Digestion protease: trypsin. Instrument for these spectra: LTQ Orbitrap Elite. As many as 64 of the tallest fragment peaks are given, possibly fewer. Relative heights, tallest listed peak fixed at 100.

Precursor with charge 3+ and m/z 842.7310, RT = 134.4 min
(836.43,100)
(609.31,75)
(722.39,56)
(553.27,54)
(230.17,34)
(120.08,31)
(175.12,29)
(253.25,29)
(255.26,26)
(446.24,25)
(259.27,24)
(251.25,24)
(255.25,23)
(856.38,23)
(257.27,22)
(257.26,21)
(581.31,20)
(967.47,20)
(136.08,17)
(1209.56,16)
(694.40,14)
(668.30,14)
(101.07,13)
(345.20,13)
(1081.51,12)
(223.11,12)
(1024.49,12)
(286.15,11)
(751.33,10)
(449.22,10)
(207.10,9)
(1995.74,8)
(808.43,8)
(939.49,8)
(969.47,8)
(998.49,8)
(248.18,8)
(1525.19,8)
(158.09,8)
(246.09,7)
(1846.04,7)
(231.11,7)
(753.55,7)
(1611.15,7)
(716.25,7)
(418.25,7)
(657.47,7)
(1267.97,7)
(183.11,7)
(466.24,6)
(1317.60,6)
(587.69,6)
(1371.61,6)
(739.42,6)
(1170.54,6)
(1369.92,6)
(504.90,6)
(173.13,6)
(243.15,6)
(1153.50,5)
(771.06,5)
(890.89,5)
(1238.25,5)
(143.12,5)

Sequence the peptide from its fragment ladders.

At charge 3+, a precursor m/z of 842.7310 gives a neutral mass of 2525.171 Da.

With water plus a proton (19.018) as the starting point, the y ladder from the C-terminus reads:
y1 175.12: +156.10 = R
y3 466.24: +291.12 = maybe Q + Y; order not shown
y4 553.27: +87.03 = S
y5 668.30: +115.03 = tentatively D
y7 856.38: +188.08 = maybe G + M, or S + T; order not shown
y8 969.47: +113.09 = L/I
y10 1170.54: +201.07 = maybe N + S; order not shown
y11 1317.60: +147.06 = F
Step from the final y ion to the whole peptide (MH+): 1208.58 = a gap that this step does not resolve

The b ladder begins at 1.007 (a proton) and is read from the N-terminus:
b1 345.20: +344.19 = D with the terminal +229.16
b2 446.24: +101.04 = T
b3 609.31: +163.07 = Y
b4 722.39: +113.08 = L/I
b5 836.43: +114.04 = N
b6 967.47: +131.04 = M
b7 1024.49: +57.02 = G
b8 1081.51: +57.02 = G
b9 1209.56: +128.05 = Q

These singly charged ions give only part of the sequence: [TMT6plex]-DTYLNMGGQF[201.07 Da]L[188.08 Da][115.03 Da]S[291.12 Da]R. L is written for L/I.

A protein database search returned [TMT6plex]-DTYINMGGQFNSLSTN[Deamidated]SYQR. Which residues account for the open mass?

The gap of 201.07 is NS, calculated 201.075.
The gap of 188.08 is ST, calculated 188.080.
The gap of 115.03 is N[Deamidated], calculated 115.027.
The gap of 291.12 is YQ, calculated 291.122.
Calculated mass 2525.170 Da; observed 2525.171 Da.

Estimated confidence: very high
Fragment matches: 175.12 -> y1 | 466.24 -> y3 | 553.27 -> y4 | 668.30 -> y5 | 856.38 -> y7 | 969.47 -> y8 | 1170.54 -> y10 | 1317.60 -> y11 | 345.20 -> b1 | 446.24 -> b2 | 609.31 -> b3 | 722.39 -> b4 | 836.43 -> b5 | 967.47 -> b6 | 1024.49 -> b7 | 1081.51 -> b8 | 1209.56 -> b9 | 158.09 -> y1-NH3 | 286.15 -> y2-NH3 | 449.22 -> y3-NH3 | 751.33 -> y6-H2O | 1153.50 -> y10-NH3 | 418.25 -> a2 | 581.31 -> a3 | 694.40 -> a4 | 246.09 -> NM internal | 101.07 -> imm(Q) | 120.08 -> imm(F) | 136.08 -> imm(Y) | 230.17 -> intact tag